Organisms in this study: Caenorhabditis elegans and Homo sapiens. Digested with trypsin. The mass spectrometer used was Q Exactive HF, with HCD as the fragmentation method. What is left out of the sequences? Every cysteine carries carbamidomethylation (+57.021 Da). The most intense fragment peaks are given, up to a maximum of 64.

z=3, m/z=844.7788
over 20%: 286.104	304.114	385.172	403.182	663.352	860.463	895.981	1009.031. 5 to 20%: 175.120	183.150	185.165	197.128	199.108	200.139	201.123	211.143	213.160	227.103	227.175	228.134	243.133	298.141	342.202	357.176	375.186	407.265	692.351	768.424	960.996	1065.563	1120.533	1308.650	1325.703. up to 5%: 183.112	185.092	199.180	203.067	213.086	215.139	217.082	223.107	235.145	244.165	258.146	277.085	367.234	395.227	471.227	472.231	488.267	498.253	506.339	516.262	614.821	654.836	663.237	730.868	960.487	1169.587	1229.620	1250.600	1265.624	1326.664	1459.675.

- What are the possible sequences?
  SDTVIPEAPSPIPPPAQFEEVRR
Est. probability: 99%

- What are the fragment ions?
    1009.031 y18^2
  663.352 y11^2
  860.463 y15^2
  385.172 b4-H2O
  895.981 y16^2
  304.114 b3
  403.182 b4
  286.104 b3-H2O
  298.141 PEA internal
  175.120 y1
  227.103 PE internal
  768.424 y13^2
  1325.703 y11
  201.123 TV internal
  211.143 IP internal
  183.150 IP-CO internal
  185.165 VI-CO internal
  213.160 VI internal
  1065.563 y19^2
  1308.650 y11-NH3
  375.186 a4
  960.996 y17^2 13C
  199.108 PE-CO internal
  185.092 PS internal
  614.821 y10^2
  203.067 b2
  395.227 PSPI internal
  516.262 b5
  498.253 b5-H2O
  654.836 y11-NH3^2
  183.112 TV-H2O internal
  217.082 DT internal
  960.487 y17^2

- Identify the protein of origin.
  Uncharacterized protein (CELE_W05B5.1, F5GUH2, Caenorhabditis elegans), residues 61 to 83.

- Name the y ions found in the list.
  y1, y10, y11, y13, y15, y16, y17, y18 and y19.